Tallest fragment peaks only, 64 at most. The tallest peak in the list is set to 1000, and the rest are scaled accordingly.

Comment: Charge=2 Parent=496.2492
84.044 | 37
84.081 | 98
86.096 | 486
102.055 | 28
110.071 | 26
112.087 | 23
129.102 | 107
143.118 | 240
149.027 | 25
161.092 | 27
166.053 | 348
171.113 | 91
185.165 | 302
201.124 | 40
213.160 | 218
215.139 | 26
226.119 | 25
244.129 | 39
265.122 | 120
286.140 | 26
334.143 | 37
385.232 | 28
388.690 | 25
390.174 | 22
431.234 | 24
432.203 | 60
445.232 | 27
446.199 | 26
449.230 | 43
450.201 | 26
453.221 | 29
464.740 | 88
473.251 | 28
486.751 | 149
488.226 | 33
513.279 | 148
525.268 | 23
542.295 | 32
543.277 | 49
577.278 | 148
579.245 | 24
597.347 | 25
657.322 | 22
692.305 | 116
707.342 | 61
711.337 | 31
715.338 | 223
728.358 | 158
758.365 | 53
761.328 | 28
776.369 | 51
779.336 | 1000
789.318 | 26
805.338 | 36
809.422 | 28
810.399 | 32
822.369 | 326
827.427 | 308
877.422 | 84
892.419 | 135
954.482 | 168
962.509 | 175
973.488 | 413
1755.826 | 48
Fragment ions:
immonium L/I: 86.10
y1-CH4SO: 102.06
immonium R-NH3: 112.09
y1: 166.05
a2: 185.17
int(LS): 201.12
b2: 213.16
y3: 334.14
y7 2+: 390.17
int(SDSR): 446.20
y5-CH4SO: 513.28
y5: 577.28
y6: 692.31
y7-CH4SO: 715.34
y7-H2O: 761.33
y7: 779.34
b8-NH3: 809.42
y8: 892.42
Possible identities: {"VLSDSRPAM[+15.9949]": 0.99}
Calculated mass: 990.4804 Da | Precursor mass error: +3.4 ppm | Cleavages seen: 6 of 8 | Protein: Coronin-1B (CORO1B, Q9BR76) | Location: 411-419 | Residues whose order the peaks leave open: S5-R6, P7-A8
Likely co-fragmented peptide: GLDKEGQVM[+15.9949] [z=2] - b2 171.11, y2 265.12, b3 286.14, y4 450.20, b5 543.28, y5 579.25, y6 707.34, b7 728.36, y7 822.37, b8 827.43

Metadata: Sample from Homo sapiens. Sample preparation did not include digestion with a protease. MS used: Orbitrap Fusion.